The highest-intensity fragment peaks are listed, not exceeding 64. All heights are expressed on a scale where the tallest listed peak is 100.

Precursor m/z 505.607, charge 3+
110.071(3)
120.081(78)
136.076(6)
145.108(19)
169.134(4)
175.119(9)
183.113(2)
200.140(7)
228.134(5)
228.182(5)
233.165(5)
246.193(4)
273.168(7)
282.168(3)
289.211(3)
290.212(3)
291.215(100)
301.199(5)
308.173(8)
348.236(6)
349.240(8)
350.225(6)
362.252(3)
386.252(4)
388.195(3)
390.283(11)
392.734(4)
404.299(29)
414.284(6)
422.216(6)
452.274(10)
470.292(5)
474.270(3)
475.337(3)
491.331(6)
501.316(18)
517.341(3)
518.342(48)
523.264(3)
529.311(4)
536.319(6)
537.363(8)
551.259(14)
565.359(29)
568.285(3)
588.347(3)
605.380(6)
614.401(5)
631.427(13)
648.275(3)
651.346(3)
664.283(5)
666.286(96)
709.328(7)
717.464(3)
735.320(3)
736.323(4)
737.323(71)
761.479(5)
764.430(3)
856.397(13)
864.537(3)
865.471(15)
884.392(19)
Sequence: (+144.10)-YGGEDAFINIK(+144.10)
How sure: firm, 99%
Other candidates: none close
Mods: an iTRAQ 4-plex tag on the N-terminus and an iTRAQ 4-plex tag on K11 | Elemental formula: C64[13C]6H107N15[15N]2O20 | Theoretical neutral mass: 1513.8020 Da | Share of listed intensity explained: 71% | Backbone bonds with an ion: 9 of 10 | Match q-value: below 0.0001 | Taxon: Mus musculus | Neutral mass: 1513.799 Da
Fragment matches: [(120.081, "immonium F"), (136.076, "immonium Y"), (145.108, "cleaved tag"), (200.140, "internal IN-CO"), (228.134, "internal IN"), (291.215, "y1+"), (308.173, "b1+"), (404.299, "y2+"), (422.216, "b3+"), (474.270, "y7-NH3++"), (501.316, "y3-NH3+"), (518.342, "y3+"), (523.264, "a4+"), (551.259, "b4+"), (614.401, "y4-NH3+"), (631.427, "y4+"), (648.275, "b5-H2O+"), (666.286, "b5+"), (709.328, "a6+"), (737.323, "b6+"), (856.397, "a7+"), (884.392, "b7+")]

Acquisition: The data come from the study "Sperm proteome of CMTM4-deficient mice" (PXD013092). Sample species: Mus musculus. Sample conditions: material: sperm; itraq mix: Cmtm4 knockout and wild type. The enzyme used for digestion was trypsin. Tandem mass spectra were obtained on Q Exactive.